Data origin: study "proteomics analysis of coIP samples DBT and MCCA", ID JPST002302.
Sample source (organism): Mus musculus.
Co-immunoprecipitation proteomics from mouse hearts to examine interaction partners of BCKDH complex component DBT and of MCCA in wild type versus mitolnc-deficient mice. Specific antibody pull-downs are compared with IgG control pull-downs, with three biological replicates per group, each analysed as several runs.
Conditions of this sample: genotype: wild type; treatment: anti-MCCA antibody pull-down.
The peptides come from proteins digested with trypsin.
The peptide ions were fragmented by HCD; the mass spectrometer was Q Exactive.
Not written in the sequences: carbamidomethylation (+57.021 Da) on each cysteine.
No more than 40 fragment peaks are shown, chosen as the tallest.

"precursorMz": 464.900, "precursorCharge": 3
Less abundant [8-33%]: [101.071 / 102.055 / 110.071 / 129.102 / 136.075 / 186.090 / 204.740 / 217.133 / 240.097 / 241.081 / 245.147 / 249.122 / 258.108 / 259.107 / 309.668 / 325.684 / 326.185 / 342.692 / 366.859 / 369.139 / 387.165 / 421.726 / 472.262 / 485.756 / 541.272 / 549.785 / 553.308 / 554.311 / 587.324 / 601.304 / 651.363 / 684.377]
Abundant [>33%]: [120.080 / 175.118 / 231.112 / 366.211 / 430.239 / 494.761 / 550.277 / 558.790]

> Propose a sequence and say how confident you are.
EFQEQLESARR, probability 99%

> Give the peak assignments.
120.08	immonium F
550.28	y9-NH3++
494.76	y8++
558.79	y9++
175.12	y1
430.24	y7++
366.21	y6++
101.07	immonium Q
249.12	a2
485.76	y8-H2O++
421.73	y7-NH3++
245.15	y4++
472.26	y4-NH3
309.67	y5++
259.11	b2-H2O
240.10	internal QE-H2O
601.30	y5-NH3
102.06	a1
258.11	internal QE
549.79	y9-H2O++
387.17	b3-H2O

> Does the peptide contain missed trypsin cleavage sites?
1, C-terminal to R10.

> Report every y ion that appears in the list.
y1, y4, y5, y6, y7, y8 and y9.

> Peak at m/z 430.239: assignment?
Assignment for m/z 430.239: y7++, i.e. the last 7 residues (QLESARR), charge 2+.

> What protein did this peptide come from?
Methylcrotonoyl-CoA carboxylase subunit alpha, mitochondrial (Mccc1, Q99MR8), residues 219 to 229.